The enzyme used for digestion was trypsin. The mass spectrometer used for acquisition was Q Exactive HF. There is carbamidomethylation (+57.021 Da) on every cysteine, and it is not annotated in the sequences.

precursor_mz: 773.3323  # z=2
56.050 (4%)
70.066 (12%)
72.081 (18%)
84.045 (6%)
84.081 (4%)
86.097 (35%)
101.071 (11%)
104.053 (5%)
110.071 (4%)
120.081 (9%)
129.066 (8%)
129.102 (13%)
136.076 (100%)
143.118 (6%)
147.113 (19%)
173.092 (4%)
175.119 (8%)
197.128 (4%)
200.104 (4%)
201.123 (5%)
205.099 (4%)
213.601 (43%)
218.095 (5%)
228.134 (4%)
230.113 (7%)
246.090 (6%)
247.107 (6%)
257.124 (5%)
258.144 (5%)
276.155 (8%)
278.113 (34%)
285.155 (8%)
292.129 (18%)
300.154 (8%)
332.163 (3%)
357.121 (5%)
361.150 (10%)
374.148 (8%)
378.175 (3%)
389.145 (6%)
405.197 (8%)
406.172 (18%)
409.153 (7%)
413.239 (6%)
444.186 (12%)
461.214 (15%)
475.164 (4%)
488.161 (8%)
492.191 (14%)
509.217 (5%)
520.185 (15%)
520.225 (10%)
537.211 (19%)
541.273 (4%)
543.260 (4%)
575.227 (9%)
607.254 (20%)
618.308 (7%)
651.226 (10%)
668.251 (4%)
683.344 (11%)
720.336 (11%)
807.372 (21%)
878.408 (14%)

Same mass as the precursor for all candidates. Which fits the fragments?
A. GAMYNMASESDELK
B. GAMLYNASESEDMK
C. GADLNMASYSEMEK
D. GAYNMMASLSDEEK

D, i.e. GAYNMMASLSDEEK. For the b and y ions, the match counts are 7 for A, 2 for B, 3 for C and 13 for D.

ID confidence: secure, 99%
Annotated peaks: 84.045 (immonium E-H2O), 84.081 (immonium K-NH3), 86.097 (immonium L/I), 101.071 (a2), 104.053 (immonium M), 129.066 (b2), 129.102 (y1-H2O), 136.076 (immonium Y), 147.113 (y1), 201.123 (internal-SL), 218.095 (internal-NM-CO), 246.090 (internal-NM), 258.144 (y2-H2O), 276.155 (y2), 278.113 (internal-YN), 292.129 (b3), 378.175 (a4), 389.145 (b4-NH3), 405.197 (y3), 406.172 (b4), 409.153 (internal-YNM), 509.217 (a5), 520.185 (b5-NH3), 520.225 (y4), 537.211 (b5), 607.254 (y5), 651.226 (b6-NH3), 668.251 (b6), 720.336 (y6), 807.372 (y7), 878.408 (y8)